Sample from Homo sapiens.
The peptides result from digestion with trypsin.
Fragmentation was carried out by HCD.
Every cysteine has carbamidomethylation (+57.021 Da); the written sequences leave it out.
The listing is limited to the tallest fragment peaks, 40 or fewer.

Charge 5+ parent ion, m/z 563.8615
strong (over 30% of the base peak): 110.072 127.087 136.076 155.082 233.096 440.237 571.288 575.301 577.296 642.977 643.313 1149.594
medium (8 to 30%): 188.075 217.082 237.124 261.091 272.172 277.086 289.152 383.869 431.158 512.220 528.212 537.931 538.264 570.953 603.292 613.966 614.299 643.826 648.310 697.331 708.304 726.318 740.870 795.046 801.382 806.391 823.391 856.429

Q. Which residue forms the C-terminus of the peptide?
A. R, arginine.

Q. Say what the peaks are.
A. y3 (440.237); y4 (577.296); y4²⁺ (289.152); y10 (1149.594); y10²⁺ (575.301); y10³⁺ (383.869); y11²⁺ (643.826); y13²⁺ (740.870); y14²⁺ (806.391); y14³⁺ (537.931); y15³⁺ (570.953); y16³⁺ (613.966); y17³⁺ (642.977); y18³⁺ (697.331); b2 (277.086); b4 (431.158); b5 (528.212); b7 (726.318); b7-H2O (708.304); int(GP-CO) (127.087); int(GP) (155.082); int(SE) (217.082); int(PPPTYS) (643.313); immonium H (110.072); immonium Y (136.076); y14³⁺ isotope (538.264); y15³⁺ isotope (571.288); y16³⁺ isotope (614.299)

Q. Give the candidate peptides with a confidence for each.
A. M[+15.9949]EGPPPTYSEVMGHHPGASFLHHQR
Match confidence: confident, 98%
Could also be: none

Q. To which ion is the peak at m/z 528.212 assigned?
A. Ion: b5. m/z: 528.212. Corresponds to the first 5 residues (MEGPP), charge 1+.